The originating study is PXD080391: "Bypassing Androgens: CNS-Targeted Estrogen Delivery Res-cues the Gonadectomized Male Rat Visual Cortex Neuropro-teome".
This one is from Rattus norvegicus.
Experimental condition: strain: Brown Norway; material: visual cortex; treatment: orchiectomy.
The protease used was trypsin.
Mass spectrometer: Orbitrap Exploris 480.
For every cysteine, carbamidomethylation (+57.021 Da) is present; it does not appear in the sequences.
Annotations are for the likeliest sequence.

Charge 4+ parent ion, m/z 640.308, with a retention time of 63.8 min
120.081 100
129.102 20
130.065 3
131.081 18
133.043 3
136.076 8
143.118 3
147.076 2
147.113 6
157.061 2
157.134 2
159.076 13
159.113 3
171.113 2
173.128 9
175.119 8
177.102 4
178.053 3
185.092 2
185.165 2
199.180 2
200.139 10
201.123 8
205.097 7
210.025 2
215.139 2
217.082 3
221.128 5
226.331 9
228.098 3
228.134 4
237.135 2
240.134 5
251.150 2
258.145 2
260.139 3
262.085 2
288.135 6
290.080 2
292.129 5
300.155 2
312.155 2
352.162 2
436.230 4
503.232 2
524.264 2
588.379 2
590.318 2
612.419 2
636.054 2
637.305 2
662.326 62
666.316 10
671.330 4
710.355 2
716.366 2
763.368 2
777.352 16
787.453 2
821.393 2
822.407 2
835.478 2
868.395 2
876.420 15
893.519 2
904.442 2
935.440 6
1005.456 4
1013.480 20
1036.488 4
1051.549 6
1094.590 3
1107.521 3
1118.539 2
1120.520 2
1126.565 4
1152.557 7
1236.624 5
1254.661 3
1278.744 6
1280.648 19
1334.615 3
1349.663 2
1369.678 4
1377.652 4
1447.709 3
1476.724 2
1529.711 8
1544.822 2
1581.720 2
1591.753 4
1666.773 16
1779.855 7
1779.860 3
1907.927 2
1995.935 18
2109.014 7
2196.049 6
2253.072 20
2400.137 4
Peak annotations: 175.119 (y(1) +R), 436.230 (y(3) +NF), 662.326 (y(5) +PE), 777.352 (y(6) +D), 876.420 (y(7) +V), 1013.480 (y(8) +H), 1126.565 (y(9) +L), 1254.661 (y(10) +K), 1369.678 (y(11) +D), 1529.711 (y(12) +C), 1666.773 (y(13) +H), 1779.860 (y(14) +L), 1995.935 (y(16) +SE), 2109.014 (y(17) +L), 2196.049 (y(18) +S), 2253.072 (y(19) +G), 2400.137 (y(20) +F), 159.076 (b(2) +GT), 288.135 (b(3)-H2O), 131.081 (a(2)), 636.054 (precursor-NH3++++), 173.128 (internal-SL-CO), 177.102 (internal-FG-CO), 201.123 (internal-SL), 205.097 (internal-FG), 217.082 (internal-SE), 237.135 (internal-HV), 240.134 (internal-GSL-H2O), 251.150 (internal-LH), 258.145 (internal-GSL), 292.129 (internal-FGS), 312.155 (internal-VDP), 352.162 (internal-HVD), 120.081 (imm(F)), 133.043 (imm(C(cam)))
Proposed peptides:
  GTFGSLSELHCDKLHVDPENFR 0.99
Modified residues: only the fixed ones; Chemical formula: C111H168N32O36S; Calculated mass: 2557.2020 Da; Bonds covered: 17 of 21; Neutral mass: 2557.203 Da; Order not fixed by the main ion series: G1-T2, S7-E8, P18-E19, N20-F21